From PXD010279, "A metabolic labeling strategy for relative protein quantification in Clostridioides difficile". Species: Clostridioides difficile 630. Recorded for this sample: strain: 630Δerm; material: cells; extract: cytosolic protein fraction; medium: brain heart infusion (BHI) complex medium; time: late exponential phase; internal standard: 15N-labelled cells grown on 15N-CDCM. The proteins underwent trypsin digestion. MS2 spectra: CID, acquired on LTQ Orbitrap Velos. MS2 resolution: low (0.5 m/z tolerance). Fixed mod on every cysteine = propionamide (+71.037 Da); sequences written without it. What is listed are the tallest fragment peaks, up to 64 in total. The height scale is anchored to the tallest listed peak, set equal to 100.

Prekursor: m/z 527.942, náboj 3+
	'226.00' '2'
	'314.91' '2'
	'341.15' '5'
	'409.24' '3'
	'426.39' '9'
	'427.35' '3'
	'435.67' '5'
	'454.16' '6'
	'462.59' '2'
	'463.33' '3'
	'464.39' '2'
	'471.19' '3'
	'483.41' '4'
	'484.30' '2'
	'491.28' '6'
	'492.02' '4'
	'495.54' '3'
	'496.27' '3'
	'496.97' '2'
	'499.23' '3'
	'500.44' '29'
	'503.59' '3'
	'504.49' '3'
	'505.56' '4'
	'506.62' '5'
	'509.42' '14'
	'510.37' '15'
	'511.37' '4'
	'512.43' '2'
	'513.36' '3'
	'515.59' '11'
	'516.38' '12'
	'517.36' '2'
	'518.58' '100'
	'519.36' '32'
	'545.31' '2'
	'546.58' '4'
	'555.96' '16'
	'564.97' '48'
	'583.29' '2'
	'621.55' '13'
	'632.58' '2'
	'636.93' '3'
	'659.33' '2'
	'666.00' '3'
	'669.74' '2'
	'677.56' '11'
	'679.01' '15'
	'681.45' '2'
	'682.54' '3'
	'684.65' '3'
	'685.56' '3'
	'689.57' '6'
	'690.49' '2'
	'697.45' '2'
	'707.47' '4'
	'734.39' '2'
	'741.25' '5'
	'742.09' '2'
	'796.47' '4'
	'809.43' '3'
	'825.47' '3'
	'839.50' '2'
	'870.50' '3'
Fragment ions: 226.00 -> b2; 341.15 -> b3; 426.39 -> y4-NH3 or a4; 454.16 -> b4; 500.44 -> y5 or y9++; 555.96 -> y10-H2O++; 564.97 -> y10++; 583.29 -> b5; 621.55 -> y11++; 679.01 -> y12++; 870.50 -> y8
Ranked matches:
  [Gln->pyro-Glu]-QNDLEEEIKGPAKK, probability 0.99
Mods: cyclisation to pyroglutamate on the N-terminus
Chemical formula: C68H112N18O25
Share of listed intensity explained: 31%
Observed mass: 1580.804 Da